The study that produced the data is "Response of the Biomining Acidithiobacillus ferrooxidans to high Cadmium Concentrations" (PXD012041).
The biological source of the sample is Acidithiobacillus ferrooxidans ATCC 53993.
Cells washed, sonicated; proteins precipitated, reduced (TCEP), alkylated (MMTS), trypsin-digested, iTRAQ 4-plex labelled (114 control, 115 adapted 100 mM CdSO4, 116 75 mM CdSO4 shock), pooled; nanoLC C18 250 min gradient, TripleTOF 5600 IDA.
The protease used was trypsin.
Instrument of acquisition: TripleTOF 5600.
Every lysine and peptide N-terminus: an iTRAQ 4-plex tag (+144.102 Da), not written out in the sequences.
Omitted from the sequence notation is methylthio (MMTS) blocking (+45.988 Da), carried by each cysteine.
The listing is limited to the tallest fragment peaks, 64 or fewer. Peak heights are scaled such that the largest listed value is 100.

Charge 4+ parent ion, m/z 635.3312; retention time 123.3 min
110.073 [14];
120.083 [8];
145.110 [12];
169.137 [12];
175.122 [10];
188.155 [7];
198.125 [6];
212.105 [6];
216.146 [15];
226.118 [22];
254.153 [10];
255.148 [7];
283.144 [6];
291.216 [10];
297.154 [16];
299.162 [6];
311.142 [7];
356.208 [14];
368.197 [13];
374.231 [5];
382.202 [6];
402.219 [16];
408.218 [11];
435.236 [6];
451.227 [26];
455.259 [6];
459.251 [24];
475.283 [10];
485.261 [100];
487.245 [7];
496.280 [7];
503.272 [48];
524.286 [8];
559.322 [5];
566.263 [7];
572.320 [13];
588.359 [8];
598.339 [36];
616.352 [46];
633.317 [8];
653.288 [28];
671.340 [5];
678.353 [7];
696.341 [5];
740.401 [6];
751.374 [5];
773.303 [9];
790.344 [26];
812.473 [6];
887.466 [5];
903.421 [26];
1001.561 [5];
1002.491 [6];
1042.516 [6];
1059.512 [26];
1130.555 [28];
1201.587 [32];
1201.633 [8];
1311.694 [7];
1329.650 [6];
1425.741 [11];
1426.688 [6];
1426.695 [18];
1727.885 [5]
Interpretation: AWTIPVGATAPQAAGVIHSDFER - 99%
Modified residues: only the fixed ones
Formula: C112[13C]3H176N31[15N]O33
Monoisotopic mass: 2537.3149 Da
Share of listed intensity explained: 67%
Bonds covered: 16 of 22
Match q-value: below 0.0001
Protein match: Ribosome-binding ATPase YchF (ychF, A0A2W1KKH1)
Residues: 292-314
Observed mass: 2537.296 Da
Order taken from the database: P5-V6, G7-A10, F21-R23
Marked peaks: {"485.26": "b3-H2O", "503.27": "b3", "616.35": "b4", "598.34": "b4-H2O", "1201.59": "y11", "1130.56": "y10", "653.29": "y5", "790.34": "y6", "451.23": "y3", "903.42": "y7", "1059.51": "y9", "226.12": "y3²⁺", "1426.70": "y13", "297.15": "int(APQ)", "402.22": "b2", "216.15": "b1", "110.07": "immonium H", "145.11": "tag ion", "475.28": "a3", "773.30": "y6-NH3", "588.36": "a4", "120.08": "immonium F", "566.26": "y4", "1002.49": "y8", "812.47": "b6", "1329.65": "y12", "374.23": "a2"}